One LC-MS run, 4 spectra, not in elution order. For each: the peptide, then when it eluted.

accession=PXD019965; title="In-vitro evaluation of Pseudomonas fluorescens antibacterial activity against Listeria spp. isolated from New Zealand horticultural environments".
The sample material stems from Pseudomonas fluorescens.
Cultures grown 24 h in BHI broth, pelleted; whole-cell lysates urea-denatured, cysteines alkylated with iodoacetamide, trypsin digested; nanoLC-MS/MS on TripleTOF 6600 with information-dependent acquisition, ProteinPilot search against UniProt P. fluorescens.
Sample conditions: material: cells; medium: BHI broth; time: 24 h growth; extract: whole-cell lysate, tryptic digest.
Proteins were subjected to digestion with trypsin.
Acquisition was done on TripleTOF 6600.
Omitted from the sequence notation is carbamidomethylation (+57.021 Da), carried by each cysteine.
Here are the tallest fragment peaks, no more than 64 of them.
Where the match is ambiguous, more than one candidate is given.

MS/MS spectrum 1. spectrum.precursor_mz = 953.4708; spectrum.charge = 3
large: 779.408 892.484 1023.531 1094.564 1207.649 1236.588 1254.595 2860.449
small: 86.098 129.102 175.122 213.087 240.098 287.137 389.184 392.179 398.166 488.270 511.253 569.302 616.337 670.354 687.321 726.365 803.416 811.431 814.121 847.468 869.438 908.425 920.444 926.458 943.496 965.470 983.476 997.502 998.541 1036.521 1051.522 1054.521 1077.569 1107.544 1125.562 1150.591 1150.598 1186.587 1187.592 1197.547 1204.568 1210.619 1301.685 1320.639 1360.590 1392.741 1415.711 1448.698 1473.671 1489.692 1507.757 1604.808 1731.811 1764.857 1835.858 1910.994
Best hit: EQADGGKPTVAAEPDGQIAMIYQELAR (confidence 0.99)
Peak annotations: imm. L/I (86.098) | y1 (175.122) | int PD (213.087) | b2-H2O (240.098) | b8++ (392.179) | int PDGQ (398.166) | int PDGQI (511.253) | y5 (616.337) | y6 (779.408) | y7 (892.484) | b10-H2O (965.470) | b10 (983.476) | y8 (1023.531) | b11-H2O (1036.521) | b11 (1054.521) | y9 (1094.564) | b12-H2O (1107.544) | b12 (1125.562) | y10 (1207.649) | b13-H2O (1236.588) | b13 (1254.595) | y12 (1392.741) | y13 (1507.757) | y14 (1604.808) | b18 (1764.857) | b19 (1835.858)
tR = 92.9 min

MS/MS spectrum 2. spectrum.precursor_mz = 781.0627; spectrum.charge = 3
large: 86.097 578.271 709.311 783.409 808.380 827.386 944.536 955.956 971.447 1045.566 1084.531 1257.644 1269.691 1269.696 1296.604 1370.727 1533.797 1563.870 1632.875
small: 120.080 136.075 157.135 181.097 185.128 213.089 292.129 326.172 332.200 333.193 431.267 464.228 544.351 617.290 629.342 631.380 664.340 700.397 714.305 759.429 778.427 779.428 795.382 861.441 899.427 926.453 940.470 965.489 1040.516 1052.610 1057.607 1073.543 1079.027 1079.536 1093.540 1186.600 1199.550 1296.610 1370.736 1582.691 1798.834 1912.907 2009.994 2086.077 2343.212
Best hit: LAFVLSKDGNPDIYVMNMASR (confidence 0.99)
Peak annotations: imm. L/I (86.097) | imm. F (120.080) | imm. Y (136.075) | a2 (157.135) | b2 (185.128) | int PD (213.089) | int PDI (326.172) | b3 (332.200) | y3 (333.193) | b4 (431.267) | y4 (464.228) | b5 (544.351) | y5 (578.271) | b6 (631.380) | y6 (709.311) | y7 (808.380) | y16++ (899.427) | y17++ (955.956) | y8 (971.447) | b19++ (1040.516) | b10 (1045.566) | y19++ (1079.027) | y19++ M+1 (1079.536) | y9 (1084.531) | y10 (1199.550) | b12 (1257.644) | y11 (1296.610) | b13 (1370.736) | b14 (1533.797) | y14 (1582.691) | b15 (1632.875) | y18 (2009.994)
tR = 89.6 min

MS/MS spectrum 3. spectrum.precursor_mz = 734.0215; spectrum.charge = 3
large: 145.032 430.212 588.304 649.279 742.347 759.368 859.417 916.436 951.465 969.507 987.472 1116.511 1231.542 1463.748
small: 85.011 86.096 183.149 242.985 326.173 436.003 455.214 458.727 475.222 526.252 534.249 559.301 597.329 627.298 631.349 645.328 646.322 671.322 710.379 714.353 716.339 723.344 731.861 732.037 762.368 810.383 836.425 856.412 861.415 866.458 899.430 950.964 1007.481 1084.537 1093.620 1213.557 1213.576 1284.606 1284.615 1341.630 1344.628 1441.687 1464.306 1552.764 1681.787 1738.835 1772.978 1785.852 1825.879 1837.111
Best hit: IM(ox)DVLGNPIDEAGPIDTEER (confidence 0.99)
Peak annotations: imm. L/I (86.096) | int PID (326.173) | y7++ (430.212) | int PIDE (455.214) | y8++ (458.727) | b4 (475.222) | int PIDEA (526.252) | y4 (534.249) | b5 (588.304) | b6 (645.328) | y5 (649.279) | b7-NH3 (742.347) | b7 (759.368) | y6 (762.368) | b8 (856.412) | y7 (859.417) | y8 (916.436) | b9 (969.507) | y9 (987.472) | b10 (1084.537) | y10 (1116.511) | b11 (1213.576) | y11 (1231.542) | b12 (1284.615) | b13 (1341.630) | y12 (1344.628) | y13 (1441.687)
tR = 77.2 min

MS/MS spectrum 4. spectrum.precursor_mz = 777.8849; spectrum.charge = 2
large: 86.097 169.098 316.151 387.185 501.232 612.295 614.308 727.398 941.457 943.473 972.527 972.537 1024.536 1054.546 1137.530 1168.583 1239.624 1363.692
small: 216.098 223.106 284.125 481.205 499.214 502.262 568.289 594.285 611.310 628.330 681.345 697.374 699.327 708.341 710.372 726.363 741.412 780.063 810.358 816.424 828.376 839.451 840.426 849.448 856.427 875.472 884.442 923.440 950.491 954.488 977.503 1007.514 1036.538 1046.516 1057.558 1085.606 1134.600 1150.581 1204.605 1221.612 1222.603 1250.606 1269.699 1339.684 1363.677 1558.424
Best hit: SQPDALSELLNAPAE (confidence 0.90); alternatively SQPDALSELINAPAE (confidence 0.05)
Peak annotations (best match): imm. L/I (86.097) | int AP (169.098) | b2 (216.098) | int PDA (284.125) | y3 (316.151) | y4 (387.185) | b5-H2O (481.205) | b5 (499.214) | y5 (501.232) | b6-H2O (594.285) | b6 (612.295) | y6 (614.308) | b7 (699.327) | y7-NH3 (710.372) | y7 (727.398) | b8-H2O (810.358) | b8 (828.376) | y8 (856.427) | b9-H2O (923.440) | b9 (941.457) | y9 (943.473) | b10-H2O (1036.538) | b10 (1054.546) | b11-H2O (1150.581) | b11 (1168.583) | b12-H2O (1221.612) | b12-NH3 (1222.603) | b12 (1239.624) | y13 (1339.684)
tR = 89.6 min